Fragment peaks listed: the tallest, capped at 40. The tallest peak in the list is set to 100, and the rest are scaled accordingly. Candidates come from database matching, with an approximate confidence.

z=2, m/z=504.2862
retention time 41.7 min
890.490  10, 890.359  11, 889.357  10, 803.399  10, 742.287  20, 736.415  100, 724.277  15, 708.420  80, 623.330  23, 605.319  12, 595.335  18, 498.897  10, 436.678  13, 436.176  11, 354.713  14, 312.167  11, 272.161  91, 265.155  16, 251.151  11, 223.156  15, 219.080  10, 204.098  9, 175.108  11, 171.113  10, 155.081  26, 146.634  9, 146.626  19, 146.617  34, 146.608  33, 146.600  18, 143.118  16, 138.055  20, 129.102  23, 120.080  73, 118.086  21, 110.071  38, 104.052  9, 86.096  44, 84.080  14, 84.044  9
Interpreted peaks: 118.086 is y1 +V, 175.108 is y2 +G, 272.161 is y3 +P, 251.151 is b2 +HI, 623.330 is b5 +RES, 312.167 is b5++, 736.415 is b6 +I, 890.490 is b8 +PG, 605.319 is b5-H2O, 223.156 is a2, 595.335 is a5, 708.420 is a6, 155.081 is PG internal, 84.044 is E-H2O immonium, 86.096 is L/I immonium, 110.071 is H immonium
Candidates, best first:
  HIRESIPGV - very strong, 98%
Monoisotopic mass: 1006.5560 Da
Explained intensity: 55%
Bond coverage: 5 of 8
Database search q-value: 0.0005
Organism: Homo sapiens

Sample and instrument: The sample analysed here came from Homo sapiens. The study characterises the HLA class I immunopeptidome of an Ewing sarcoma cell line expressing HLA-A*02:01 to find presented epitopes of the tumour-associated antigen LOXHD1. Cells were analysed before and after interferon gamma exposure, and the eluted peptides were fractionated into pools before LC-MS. Sample conditions: run type: fraction series; strain: SK-N-MC expressing HLA-A*02:01; material: cells; health: Ewing sarcoma; treatment: interferon gamma; dose: 100 IU/mL; time: 24 h; extract: HLA class I peptides (bb7.2 immunoprecipitation); fraction: 6. Prep note: protease digestion skipped. For these measurements the instrument was Orbitrap Fusion and fragmentation was done by HCD.